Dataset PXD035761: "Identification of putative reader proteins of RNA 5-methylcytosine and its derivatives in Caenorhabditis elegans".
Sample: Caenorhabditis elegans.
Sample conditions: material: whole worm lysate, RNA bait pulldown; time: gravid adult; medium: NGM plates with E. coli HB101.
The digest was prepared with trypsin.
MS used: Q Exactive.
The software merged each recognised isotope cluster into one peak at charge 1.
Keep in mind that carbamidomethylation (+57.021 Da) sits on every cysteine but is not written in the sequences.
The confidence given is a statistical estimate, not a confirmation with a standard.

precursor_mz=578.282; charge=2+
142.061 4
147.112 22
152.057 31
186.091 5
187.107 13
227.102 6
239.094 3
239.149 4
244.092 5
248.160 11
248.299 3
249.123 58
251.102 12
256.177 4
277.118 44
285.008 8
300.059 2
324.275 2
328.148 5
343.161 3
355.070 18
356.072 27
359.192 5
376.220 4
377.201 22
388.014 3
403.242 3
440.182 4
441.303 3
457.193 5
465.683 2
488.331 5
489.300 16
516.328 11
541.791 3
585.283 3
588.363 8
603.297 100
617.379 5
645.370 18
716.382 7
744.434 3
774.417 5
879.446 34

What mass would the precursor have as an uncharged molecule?
By the relation M = (m/z − 1.00728) × 2, M is 1154.549 Da.

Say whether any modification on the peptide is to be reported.
No modification to report.

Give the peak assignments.
mz,ion
147.112,y1
377.201,y3
603.297,y5
716.382,y6
879.446,y7
277.118,b2
440.182,b3
359.192,y3-H2O
585.283,y5-H2O
249.123,a2
227.102,int PE
328.148,int PET
457.193,int PETE

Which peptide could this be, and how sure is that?
FEYLPETEK [98%]

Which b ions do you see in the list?
b2 and b3.

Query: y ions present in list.
y1, y3, y5, y6 and y7.

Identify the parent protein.
Ryanodine receptor (unc-68, A0A2C9C3E8), residues 912 to 920; number of other genes with the same peptide: 1.

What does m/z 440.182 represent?
m/z 440.182, ion b3, the first 3 residues (FEY), charge 1+.